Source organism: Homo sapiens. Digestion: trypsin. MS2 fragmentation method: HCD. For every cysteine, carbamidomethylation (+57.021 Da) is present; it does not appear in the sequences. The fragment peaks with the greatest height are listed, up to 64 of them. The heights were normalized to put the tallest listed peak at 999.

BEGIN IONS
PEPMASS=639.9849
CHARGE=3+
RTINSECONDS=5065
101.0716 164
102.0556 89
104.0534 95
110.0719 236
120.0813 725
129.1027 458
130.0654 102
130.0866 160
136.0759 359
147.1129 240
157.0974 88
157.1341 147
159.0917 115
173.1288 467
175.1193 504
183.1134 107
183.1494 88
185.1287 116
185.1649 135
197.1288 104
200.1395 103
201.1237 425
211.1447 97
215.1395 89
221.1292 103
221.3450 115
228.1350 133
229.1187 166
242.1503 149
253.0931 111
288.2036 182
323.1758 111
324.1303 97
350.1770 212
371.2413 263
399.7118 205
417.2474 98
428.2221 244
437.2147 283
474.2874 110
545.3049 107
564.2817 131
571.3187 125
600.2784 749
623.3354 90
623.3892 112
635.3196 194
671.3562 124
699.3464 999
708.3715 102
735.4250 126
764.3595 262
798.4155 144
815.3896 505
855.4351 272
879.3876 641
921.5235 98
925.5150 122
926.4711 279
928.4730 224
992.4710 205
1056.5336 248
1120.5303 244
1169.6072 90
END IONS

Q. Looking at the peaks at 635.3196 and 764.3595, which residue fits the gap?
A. A residue mass of 129.0426, that of glutamate (E), matches the observed gap of 129.0399.

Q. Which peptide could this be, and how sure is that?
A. HDALYVVGALDEAM[+15.9949]ELR
Probability: 0.99

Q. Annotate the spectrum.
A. E immonium = 102.0556, M immonium = 104.0534, H immonium = 110.0719, internal VG-28 = 129.1027, Y immonium = 136.0759, internal VG = 157.0974, internal AL-28 = 157.1341, y1 = 175.1193, internal AL = 185.1287, internal LD-28 = 201.1237, internal VGA = 228.1350, internal LD = 229.1187, internal GAL = 242.1503, b2 = 253.0931, y2 = 288.2036, b3 = 324.1303, b6^2+ = 350.1770, b7^2+ = 399.7118, y3 = 417.2474, b8^2+ = 428.2221, b4 = 437.2147, y4 = 564.2817, y5-64 = 571.3187, b5 = 600.2784, y5 = 635.3196, a6 = 671.3562, b6 = 699.3464, y6 = 764.3595, b7 = 798.4155, y7-64 = 815.3896, b8 = 855.4351, y7 = 879.3876, b9 = 926.4711, y8-64 = 928.4730, y8 = 992.4710, y10-64 = 1056.5336, y10 = 1120.5303

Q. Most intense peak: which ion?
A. Assignment for m/z 699.3464: b6, i.e. the first 6 residues (HDALYV), charge 1+.

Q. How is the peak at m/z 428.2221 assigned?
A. m/z 428.2221 corresponds to b8^2+, i.e. the first 8 residues (HDALYVVG), charge 2+.

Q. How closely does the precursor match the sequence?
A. Calculated m/z: 639.9840; error: +1.4 ppm.

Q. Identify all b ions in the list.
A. b2, b3, b4, b5, b6, b7, b8 and b9.